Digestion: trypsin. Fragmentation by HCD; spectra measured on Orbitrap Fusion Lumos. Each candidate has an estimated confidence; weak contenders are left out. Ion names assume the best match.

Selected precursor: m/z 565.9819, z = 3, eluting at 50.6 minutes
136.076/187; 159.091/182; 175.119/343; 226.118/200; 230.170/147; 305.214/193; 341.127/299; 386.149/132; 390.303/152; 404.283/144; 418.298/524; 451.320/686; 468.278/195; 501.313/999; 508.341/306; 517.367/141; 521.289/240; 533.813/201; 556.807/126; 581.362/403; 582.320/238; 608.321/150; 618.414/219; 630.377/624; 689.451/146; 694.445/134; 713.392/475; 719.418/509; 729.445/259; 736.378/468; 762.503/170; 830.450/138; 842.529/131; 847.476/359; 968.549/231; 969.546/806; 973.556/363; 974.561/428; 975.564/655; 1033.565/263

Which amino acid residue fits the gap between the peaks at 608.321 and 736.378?
Taking the difference yields 128.057, in agreement with glutamine (Q), residue mass 128.059.

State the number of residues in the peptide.
12 residues long.

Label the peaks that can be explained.
* 175.119 = y1
* 719.418 = y6
* 847.476 = y7
* 521.289 = b2
* 608.321 = b3
* 736.378 = b4
* 830.450 = y7-NH3
* 305.214 = intact tag

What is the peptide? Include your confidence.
{"(tmtpro)-TDSQLQGQVLFR": 0.99}
Likely co-fragmented peptide: (tmtpro)-LPDVLNR (2+), giving y4 501.313, b3 630.377, y6 713.392, b4 729.445, b5 842.529